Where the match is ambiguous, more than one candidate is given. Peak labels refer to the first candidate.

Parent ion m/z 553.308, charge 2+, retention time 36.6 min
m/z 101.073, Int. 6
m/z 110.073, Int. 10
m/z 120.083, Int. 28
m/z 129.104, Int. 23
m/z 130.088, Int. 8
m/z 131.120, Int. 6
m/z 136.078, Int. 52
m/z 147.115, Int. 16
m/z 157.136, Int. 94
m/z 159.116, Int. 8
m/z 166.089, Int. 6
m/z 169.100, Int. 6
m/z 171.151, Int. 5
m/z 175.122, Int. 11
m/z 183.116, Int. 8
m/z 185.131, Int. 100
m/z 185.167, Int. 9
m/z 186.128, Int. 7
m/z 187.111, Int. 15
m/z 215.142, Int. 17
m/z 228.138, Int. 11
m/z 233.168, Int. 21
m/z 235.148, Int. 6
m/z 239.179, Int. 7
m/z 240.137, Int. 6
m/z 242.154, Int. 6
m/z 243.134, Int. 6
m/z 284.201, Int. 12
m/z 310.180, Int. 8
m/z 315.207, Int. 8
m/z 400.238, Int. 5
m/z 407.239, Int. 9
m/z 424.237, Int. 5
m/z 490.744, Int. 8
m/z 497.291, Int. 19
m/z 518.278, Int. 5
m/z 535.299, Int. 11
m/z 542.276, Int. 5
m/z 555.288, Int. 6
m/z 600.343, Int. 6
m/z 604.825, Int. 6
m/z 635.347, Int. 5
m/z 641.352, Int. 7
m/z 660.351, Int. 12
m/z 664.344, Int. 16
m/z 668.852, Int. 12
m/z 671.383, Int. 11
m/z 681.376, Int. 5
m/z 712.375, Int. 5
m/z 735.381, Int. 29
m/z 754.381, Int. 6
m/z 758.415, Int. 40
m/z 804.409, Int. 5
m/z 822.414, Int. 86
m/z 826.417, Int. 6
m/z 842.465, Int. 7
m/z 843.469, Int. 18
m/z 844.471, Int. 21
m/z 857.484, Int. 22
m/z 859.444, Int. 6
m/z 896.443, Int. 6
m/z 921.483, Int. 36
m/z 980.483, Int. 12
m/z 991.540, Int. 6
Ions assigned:
mz,ion
101.07,Imm-Q
129.10,y1-H2O
130.09,y1-NH3
147.12,y1
157.14,a2
159.12,int. VS-CO
169.10,int. VS-H2O
185.13,b2
187.11,int. VS
284.20,b3
407.24,y3
535.30,y4
600.34,y5-CH4SO
664.34,y5
671.38,y6-CH4SO
735.38,y6
758.42,y7-CH4SO
804.41,y7-H2O
822.41,y7
857.48,y8-CH4SO
921.48,y8
Possible peptides:
#1 ALVSAEQM(ox)LK: 99%
PTMs: oxidation on M8
Intensity explained: 56%
Cleavages seen: 7 of 9
Neutral mass: 1104.601 Da
Residues the ladder does not order: A1-L2, M8-L9

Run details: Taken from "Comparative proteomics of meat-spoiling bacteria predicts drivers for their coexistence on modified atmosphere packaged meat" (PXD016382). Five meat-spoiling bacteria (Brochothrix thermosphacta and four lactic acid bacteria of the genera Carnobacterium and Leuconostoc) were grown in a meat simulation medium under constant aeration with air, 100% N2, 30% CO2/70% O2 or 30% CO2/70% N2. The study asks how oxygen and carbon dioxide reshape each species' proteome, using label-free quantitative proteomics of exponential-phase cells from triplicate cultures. Recorded for this sample: material: bacterial cells; medium: meat simulation medium; time: exponential growth phase. The proteins underwent trypsin digestion. Instrument and fragmentation method: Q Exactive HF-X, HCD.